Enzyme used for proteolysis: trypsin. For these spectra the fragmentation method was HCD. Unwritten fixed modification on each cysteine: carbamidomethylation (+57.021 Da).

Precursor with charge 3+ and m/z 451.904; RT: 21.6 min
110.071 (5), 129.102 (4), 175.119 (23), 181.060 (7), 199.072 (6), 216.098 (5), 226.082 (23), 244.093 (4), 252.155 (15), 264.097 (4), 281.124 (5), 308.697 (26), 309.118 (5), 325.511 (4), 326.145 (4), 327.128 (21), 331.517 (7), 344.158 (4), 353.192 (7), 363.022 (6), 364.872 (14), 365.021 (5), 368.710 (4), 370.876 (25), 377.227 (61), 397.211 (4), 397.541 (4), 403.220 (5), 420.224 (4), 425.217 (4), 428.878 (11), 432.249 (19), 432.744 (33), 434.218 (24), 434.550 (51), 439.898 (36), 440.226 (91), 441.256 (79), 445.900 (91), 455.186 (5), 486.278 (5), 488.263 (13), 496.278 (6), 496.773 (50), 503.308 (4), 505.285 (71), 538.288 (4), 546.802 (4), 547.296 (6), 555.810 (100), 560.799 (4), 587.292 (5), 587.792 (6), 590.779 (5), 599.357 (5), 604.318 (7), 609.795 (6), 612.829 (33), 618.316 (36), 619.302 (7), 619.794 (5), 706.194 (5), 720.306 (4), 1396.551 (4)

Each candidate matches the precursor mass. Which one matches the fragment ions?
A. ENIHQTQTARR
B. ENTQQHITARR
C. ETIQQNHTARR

ENTQQHITARR, option B. b and y ions matched to peaks: 6 for A, 10 for B and 4 for C.

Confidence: confident
Interpreted peaks: y9^2 = 555.81 | parent-H2O^3 = 445.90 | y7^2 = 441.26 | y8^2 = 505.29 | y6^2 = 377.23 | y8-NH3^2 = 496.77 | y7-NH3^2 = 432.74 | y10^2 = 612.83 | y5^2 = 308.70 | y9^3 = 370.88 | y1 = 175.12 | b2-H2O = 226.08 | b3-H2O = 327.13 | y7-H2O^2 = 432.25 | y4^2 = 252.16 | y10-NH3^2 = 604.32 | y9-NH3^2 = 547.30 | y8-H2O^2 = 496.28 | H immonium = 110.07 | a2 = 216.10 | b4-H2O = 455.19 | y4-NH3 = 486.28 | y5-NH3 = 599.36 | b6-H2O = 720.31 | y4 = 503.31 | b2 = 244.09 | y9-H2O^2 = 546.80 | internal NTQ-H2O = 326.15 | internal NTQ = 344.16 | y6-NH3^2 = 368.71